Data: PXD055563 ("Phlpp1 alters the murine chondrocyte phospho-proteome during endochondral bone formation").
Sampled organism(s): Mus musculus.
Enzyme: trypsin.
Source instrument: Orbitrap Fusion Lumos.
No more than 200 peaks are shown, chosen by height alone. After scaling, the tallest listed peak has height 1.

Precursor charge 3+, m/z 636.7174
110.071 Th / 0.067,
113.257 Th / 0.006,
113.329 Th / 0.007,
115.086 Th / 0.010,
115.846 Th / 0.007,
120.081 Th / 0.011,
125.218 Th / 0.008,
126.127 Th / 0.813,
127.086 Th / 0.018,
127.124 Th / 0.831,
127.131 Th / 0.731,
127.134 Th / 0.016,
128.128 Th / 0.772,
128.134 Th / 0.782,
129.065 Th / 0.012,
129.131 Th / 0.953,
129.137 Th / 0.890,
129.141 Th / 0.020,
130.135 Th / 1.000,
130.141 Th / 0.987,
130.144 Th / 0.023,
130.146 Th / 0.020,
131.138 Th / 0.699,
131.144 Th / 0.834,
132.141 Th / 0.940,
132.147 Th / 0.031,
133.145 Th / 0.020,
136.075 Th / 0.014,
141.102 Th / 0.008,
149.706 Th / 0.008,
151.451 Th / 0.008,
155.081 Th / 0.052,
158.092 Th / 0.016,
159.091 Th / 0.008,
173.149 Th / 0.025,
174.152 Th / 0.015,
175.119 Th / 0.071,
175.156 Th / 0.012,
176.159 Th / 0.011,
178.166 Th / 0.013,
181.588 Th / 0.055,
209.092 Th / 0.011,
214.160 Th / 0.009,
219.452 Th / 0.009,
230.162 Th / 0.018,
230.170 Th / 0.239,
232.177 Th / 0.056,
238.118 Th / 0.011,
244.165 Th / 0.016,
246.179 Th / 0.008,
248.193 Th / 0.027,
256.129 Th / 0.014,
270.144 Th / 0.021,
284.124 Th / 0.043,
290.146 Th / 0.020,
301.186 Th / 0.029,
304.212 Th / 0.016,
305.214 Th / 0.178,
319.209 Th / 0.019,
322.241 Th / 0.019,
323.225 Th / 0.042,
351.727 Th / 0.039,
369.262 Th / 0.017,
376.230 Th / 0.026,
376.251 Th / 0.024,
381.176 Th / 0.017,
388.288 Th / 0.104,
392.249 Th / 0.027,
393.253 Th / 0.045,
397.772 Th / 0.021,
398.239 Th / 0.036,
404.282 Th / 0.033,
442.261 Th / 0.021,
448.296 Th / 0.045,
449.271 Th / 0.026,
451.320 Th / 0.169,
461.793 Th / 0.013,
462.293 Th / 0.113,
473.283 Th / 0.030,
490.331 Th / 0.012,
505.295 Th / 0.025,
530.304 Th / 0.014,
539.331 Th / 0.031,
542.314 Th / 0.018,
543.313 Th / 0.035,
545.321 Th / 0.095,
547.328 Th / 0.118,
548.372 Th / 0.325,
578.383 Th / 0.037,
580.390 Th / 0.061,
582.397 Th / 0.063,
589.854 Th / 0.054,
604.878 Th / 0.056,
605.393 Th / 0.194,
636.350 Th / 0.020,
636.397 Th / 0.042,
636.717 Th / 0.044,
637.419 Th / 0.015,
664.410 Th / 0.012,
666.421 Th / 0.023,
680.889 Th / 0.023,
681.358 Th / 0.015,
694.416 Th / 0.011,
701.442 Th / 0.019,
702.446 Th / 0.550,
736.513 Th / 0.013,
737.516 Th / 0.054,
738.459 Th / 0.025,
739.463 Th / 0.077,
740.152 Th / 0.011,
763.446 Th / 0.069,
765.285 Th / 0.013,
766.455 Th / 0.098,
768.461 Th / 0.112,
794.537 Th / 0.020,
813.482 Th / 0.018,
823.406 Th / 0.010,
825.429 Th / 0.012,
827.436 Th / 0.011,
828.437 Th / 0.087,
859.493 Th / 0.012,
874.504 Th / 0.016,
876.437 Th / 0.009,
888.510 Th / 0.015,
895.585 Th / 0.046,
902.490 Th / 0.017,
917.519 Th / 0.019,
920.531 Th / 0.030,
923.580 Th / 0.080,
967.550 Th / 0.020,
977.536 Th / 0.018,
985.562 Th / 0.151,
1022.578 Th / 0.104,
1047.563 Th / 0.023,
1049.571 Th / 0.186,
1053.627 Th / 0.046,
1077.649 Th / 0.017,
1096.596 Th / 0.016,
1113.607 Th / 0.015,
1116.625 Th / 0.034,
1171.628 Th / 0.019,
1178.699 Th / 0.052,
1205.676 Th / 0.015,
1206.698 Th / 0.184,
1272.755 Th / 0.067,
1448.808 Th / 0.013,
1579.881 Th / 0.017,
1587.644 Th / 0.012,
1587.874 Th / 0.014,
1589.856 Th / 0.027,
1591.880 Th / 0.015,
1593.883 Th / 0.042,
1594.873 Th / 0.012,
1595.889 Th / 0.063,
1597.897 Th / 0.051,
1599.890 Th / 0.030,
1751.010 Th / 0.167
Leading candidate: (tmtpro)-K(tmtpro)GEPGEPGPK(tmtpro)
Chance of being right: 99%
Alternative assignments: none in contention
Theoretical neutral mass: 1907.1298 Da
Cleavages seen: 9 of 9
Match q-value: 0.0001
Protein: Collagen alpha-3(VI) chain (Col6a3, E9PWQ3)
Position in protein: 2269-2278
Observed mass: 1907.130 Da
Annotation:
451.320 → y1
548.372 → y2
605.393 → y3
702.446 → y4
351.727 → y4²⁺
888.510 → y6
985.562 → y7
1171.628 → y9
737.516 → b1
369.262 → b1²⁺
794.537 → b2
397.772 → b2²⁺
923.580 → b3
462.293 → b3²⁺
1077.649 → b5
539.331 → b5²⁺
1206.698 → b6
680.889 → b8²⁺
813.482 → y5-H2O
967.550 → y7-H2O
1096.596 → y8-H2O
895.585 → a3
1178.699 → a6
636.717 → p³⁺
284.124 → GEP internal
381.176 → PGEP internal
305.214 → whole tag
126.127 → reporter
127.124 → reporter
127.131 → reporter
127.134 → reporter
128.128 → reporter
128.134 → reporter
129.131 → reporter
129.137 → reporter
129.141 → reporter
130.135 → reporter
130.141 → reporter
130.144 → reporter
130.146 → reporter
131.138 → reporter
131.144 → reporter
132.141 → reporter
132.147 → reporter
133.145 → reporter